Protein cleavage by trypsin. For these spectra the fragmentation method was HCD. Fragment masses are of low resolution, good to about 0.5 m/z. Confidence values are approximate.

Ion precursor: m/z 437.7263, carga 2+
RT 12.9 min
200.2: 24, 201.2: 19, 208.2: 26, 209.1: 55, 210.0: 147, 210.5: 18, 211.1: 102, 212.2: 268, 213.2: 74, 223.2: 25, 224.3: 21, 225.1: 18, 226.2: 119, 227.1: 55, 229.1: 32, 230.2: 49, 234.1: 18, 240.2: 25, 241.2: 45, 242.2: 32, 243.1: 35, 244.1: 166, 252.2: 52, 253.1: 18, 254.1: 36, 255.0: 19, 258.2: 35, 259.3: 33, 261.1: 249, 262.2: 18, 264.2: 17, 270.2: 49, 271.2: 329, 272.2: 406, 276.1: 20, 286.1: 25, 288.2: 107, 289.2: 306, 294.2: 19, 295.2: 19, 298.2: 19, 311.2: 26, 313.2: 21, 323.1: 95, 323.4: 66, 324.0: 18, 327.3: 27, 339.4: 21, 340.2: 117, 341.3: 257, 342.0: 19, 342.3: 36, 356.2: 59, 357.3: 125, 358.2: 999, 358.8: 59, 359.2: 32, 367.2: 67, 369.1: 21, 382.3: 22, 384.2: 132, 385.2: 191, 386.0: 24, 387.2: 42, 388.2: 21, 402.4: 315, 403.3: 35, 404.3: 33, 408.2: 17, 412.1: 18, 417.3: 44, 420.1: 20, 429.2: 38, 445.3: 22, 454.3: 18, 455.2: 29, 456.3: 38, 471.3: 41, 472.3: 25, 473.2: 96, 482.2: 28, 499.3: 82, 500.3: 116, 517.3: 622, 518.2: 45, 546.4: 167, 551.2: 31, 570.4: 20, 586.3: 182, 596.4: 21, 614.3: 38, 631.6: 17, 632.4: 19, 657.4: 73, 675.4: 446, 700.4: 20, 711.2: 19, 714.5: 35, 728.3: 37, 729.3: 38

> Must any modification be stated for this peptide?
Yes, this peptide has carbamidomethylation on C1.

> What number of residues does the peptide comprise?
7 residues long.

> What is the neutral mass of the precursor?
Using (m/z − 1.00728) × 2, the mass is 873.438 Da.

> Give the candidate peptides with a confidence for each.
C[Carbamidomethyl]KLDPNK
ID confidence: 99%
Could also be: -

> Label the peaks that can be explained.
243.1 y2-H2O, 244.1 y2-NH3, 261.1 y2 or a2, 271.2 b2-H2O, 272.2 b2-NH3, 289.2 b2, 340.2 y3-H2O, 341.3 y3-NH3, 358.2 y3, 384.2 b3-H2O, 385.2 b3-NH3, 402.4 b3, 403.3 b3 isotope, 455.2 y4-H2O, 473.2 y4, 499.3 b4-H2O, 500.3 b4-NH3, 517.3 b4, 518.2 b4 isotope, 586.3 y5, 614.3 b5, 714.5 y6, 728.3 b6